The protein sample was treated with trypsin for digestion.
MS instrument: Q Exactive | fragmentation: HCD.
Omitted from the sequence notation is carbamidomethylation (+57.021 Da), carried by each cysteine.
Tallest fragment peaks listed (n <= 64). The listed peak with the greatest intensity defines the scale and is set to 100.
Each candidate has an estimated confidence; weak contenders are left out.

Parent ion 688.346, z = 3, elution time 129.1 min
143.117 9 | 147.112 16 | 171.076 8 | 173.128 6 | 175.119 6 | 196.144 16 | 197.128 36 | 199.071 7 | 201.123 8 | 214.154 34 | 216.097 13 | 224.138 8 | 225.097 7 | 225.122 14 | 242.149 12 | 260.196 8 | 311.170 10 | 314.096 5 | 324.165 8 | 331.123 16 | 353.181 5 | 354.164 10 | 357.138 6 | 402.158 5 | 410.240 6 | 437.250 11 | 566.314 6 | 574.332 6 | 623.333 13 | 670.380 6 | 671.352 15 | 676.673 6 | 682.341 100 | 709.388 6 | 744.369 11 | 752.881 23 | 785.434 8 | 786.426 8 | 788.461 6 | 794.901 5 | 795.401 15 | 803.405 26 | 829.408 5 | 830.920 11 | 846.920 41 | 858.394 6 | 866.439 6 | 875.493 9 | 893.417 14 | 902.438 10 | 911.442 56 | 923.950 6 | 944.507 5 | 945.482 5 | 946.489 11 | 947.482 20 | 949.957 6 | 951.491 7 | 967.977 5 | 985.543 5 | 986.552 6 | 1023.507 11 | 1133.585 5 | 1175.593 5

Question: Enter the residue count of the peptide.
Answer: A total of 18 residues.

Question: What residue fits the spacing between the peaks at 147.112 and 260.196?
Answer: The residue mass of leucine or isoleucine (L/I) is 113.084, which matches the gap of 113.084.

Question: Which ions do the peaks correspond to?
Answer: 147.112: y1 +K, 260.196: y2 +L, 566.314: y10^2, 623.333: y11^2 +N, 752.881: y13^2 +QM, 803.405: y14^2 +T, 846.920: y15^2 +S, 911.442: y16^2 +E, 967.977: y17^2 +I, 242.149: b2 +QI, 744.369: y13-17^2, 224.138: b2-18, 225.122: b2-17, 353.181: b3-18, 354.164: b3-17, 858.394: b15-17^2, 893.417: b16-18^2, 949.957: b17-18^2, 214.154: a2, 682.341: parent-18^3, 197.128: int. PV

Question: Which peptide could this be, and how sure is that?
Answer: QIESTQMNTDRPVMTALK
Certainty: near certain
Alternatives: nothing close
Apparently also in the isolation window: TNDAAGDGTTTATVLAHAM[+15.9949]VK/3 at m/z 687.67, with 216.097: b2, 331.123: b3, 402.158: b4, 785.434: y7, 985.543: y9